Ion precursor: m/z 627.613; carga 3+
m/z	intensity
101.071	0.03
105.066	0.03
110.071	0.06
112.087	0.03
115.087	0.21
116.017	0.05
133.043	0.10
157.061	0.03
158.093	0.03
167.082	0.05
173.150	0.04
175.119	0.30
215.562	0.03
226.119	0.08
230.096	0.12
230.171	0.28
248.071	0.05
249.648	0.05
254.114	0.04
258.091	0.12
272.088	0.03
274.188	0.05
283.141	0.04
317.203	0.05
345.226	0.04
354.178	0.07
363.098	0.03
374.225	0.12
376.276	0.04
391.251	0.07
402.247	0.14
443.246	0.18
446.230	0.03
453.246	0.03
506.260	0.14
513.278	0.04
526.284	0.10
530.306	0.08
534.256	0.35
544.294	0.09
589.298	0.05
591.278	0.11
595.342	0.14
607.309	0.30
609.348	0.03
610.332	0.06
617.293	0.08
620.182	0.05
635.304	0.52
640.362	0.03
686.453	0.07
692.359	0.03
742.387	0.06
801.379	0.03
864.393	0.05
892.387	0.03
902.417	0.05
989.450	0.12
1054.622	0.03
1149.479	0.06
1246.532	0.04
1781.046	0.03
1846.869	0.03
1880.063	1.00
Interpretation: (+229.16)-SGC(+57.02)TPC(+57.02)SC(+57.02)DPQGAVR (99%)
Modified residues: a TMT 6/10/11-plex tag on the N-terminus, carbamidomethylation on C3, carbamidomethylation on C6 and carbamidomethylation on C8
Chemical formula: C70[13C]4H122N23[15N]O27S3
Monoisotopic mass: 1879.8178 Da
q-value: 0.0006
Protein match: Agrin (AGRN, O00468)
Position in protein: 842-856
Species: Homo sapiens
Observed mass: 1879.817 Da
Stretches of unproven order: D9-P10
Interpreted peaks: {"imm. Q": 101.071, "imm. R-NH3": 112.087, "imm. C(cam)": 133.043, "y1-NH3": 158.093, "y1": 175.119, "cleaved tag": 230.171, "y2": 274.188, "internal PQG": 283.141, "b1": 317.203, "y3": 345.226, "internal PQGA": 354.178, "internal SC(+57.02)D": 363.098, "b2": 374.225, "y4": 402.247, "internal PQGAV": 453.246, "a3": 506.260, "y5-NH3": 513.278, "y5": 530.306, "b3": 534.256, "a4": 607.309, "y6-NH3": 610.332, "b4-H2O": 617.293, "internal PC(+57.02)SC(+57.02)D": 620.182, "b4": 635.304, "y7": 742.387, "a6": 864.393, "b6": 892.387, "y8": 902.417, "y9": 989.450, "y10": 1149.479, "y11": 1246.532}

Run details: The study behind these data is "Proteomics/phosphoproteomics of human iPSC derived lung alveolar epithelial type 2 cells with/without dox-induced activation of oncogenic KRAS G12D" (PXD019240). Sample origin: Homo sapiens. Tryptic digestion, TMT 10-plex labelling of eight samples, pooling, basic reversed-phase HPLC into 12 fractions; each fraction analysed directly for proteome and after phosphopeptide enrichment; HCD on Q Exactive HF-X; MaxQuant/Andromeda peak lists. Conditions of this sample: strain: iPSC line with NKX2-1 GFP and SFTPC tdTomato reporters; material: iPSC-derived alveolar epithelial type 2 cells; genotype: doxycycline-inducible KRAS G12D in AAVS1; extract: whole proteome; tmt mix: doxycycline vs vehicle. The proteins underwent trypsin digestion. The mass spectrometer used for acquisition was Q Exactive HF-X. The peak lists were processed by MaxQuant, which moves fragments of known charge to their 1+ m/z.